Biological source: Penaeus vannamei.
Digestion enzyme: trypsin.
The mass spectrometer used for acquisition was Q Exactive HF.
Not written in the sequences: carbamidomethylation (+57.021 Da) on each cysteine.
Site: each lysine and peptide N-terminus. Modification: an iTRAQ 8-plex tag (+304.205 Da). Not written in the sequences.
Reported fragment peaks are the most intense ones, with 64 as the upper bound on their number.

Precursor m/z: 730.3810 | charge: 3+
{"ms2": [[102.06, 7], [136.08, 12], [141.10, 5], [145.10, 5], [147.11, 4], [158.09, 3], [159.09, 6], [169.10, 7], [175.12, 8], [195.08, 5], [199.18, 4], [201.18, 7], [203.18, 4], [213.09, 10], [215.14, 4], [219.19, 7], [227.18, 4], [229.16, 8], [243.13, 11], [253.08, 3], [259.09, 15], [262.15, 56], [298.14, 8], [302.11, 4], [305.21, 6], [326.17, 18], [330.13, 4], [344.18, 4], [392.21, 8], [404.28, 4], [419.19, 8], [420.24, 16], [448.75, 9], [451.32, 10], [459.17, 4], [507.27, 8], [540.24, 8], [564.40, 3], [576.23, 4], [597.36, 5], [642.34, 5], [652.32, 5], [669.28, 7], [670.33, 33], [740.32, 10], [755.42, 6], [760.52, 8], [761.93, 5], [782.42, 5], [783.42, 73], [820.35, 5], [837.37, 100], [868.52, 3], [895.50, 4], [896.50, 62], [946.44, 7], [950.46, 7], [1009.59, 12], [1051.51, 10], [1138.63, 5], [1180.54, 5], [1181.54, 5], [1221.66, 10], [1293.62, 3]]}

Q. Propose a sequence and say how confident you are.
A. DSYLILETLPAEYDSR
Posterior probability: 99%
Also possible: -

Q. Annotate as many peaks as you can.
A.
102.06	imm(E)
136.08	imm(Y)
141.10	int(PA-28)
158.09	y1-17
169.10	int(PA)
175.12	y1
199.18	int(LI-28)
215.14	int(TL)
227.18	int(LI)
243.13	int(LE)
262.15	y2
298.14	int(PAE)
326.17	int(LET-18)
344.18	int(LET)
419.19	y7^2
420.24	b1
507.27	b2
540.24	y4
576.23	int(PAEYD)
642.34	a3
652.32	b3-18
669.28	y5
670.33	b3
740.32	y6
755.42	a4
783.42	b4
820.35	y7-17
837.37	y7
896.50	b5
950.46	y8
1009.59	b6
1051.51	y9
1138.63	b7
1180.54	y10
1181.54	y10 iso1
1221.66	b8-18
1293.62	y11

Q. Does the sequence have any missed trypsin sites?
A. It has none.